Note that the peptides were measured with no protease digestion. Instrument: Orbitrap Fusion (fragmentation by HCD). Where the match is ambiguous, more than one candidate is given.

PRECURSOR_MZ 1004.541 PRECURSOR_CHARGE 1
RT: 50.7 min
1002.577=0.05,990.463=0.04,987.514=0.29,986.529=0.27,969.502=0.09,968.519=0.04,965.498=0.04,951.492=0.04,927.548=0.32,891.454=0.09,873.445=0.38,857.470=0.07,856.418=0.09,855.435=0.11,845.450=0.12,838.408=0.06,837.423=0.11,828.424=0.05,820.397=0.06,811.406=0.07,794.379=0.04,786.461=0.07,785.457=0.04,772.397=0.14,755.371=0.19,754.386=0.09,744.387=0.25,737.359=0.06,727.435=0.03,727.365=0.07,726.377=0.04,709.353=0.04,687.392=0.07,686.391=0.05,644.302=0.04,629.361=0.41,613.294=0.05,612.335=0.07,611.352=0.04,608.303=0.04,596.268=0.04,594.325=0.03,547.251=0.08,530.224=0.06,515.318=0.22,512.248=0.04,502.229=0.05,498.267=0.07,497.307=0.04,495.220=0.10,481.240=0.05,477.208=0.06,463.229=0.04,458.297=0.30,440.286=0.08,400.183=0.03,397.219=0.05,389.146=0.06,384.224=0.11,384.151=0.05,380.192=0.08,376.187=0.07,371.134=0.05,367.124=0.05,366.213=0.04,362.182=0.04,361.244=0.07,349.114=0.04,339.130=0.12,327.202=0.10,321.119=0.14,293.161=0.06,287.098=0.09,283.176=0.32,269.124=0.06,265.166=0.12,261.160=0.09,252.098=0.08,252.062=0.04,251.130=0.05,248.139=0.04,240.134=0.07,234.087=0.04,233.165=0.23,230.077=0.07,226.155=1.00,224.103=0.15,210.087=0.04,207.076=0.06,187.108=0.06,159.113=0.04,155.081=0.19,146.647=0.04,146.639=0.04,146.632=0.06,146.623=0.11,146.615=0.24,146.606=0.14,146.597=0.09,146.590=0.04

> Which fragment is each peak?
a2 (233.17) | b2 (261.16) | int NGP (269.12) | int GPK (283.18) | int DNG (287.10) | int PKT (327.20) | y3 (361.24) | b3 (376.19) | int DNGP (384.15) | int GPKT (384.22) | int NGPK (397.22) | int LDNG (400.18) | y4-18 (440.29) | y4 (458.30) | y5-18 (497.31) | y5 (515.32) | b5-17 (530.22) | b5 (547.25) | y6-18 (611.35) | y6-17 (612.34) | y6 (629.36) | b6 (644.30) | y7-18 (726.38) | y7-17 (727.37) | y7 (744.39) | b7-18 (754.39) | b7-17 (755.37) | b7 (772.40) | a8 (845.45) | b8-18 (855.44) | b8-17 (856.42) | y8 (857.47) | b8 (873.45) | parent-18 (986.53) | parent-17 (987.51)

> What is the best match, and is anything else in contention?
FLDNGPKTI (very strong)